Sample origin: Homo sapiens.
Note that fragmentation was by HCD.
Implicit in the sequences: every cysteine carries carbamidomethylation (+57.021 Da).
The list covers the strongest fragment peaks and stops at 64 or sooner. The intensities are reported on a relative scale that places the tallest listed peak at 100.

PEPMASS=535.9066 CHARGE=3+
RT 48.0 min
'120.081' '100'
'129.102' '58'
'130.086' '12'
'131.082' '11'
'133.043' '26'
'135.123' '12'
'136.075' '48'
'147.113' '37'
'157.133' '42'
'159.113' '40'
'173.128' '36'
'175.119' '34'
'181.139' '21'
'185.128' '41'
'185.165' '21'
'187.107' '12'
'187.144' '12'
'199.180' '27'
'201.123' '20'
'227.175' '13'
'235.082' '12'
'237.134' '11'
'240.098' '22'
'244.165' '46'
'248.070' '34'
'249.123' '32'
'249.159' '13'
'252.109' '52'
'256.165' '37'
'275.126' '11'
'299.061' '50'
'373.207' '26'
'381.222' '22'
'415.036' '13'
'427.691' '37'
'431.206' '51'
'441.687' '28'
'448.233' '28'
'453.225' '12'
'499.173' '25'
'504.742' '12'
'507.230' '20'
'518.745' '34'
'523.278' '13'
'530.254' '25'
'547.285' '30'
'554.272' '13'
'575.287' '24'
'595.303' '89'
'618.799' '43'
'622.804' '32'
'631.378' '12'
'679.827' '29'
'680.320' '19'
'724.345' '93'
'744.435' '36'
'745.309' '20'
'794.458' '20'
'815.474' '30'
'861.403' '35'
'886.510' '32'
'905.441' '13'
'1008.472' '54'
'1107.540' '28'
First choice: SCNHVFHEFCIR [almost certain]
Mods: only the fixed ones
Formula: C69H100N22O19S2
Monoisotopic mass: 1604.6977 Da
Cleavages seen: 9 of 11
Stretches of unproven order: S1-C2, C10-I11
Interpreted peaks:
- 175.119: y1
- 448.233: y3
- 595.303: y4
- 724.345: y5
- 861.403: y6
- 431.206: y6^2
- 1008.472: y7
- 504.742: y7^2
- 1107.540: y8
- 554.272: y8^2
- 622.804: y9^2
- 679.827: y10^2
- 248.070: b2
- 499.173: b4
- 745.309: b6
- 441.687: b7^2
- 120.081: immonium F
- 133.043: immonium C(cam)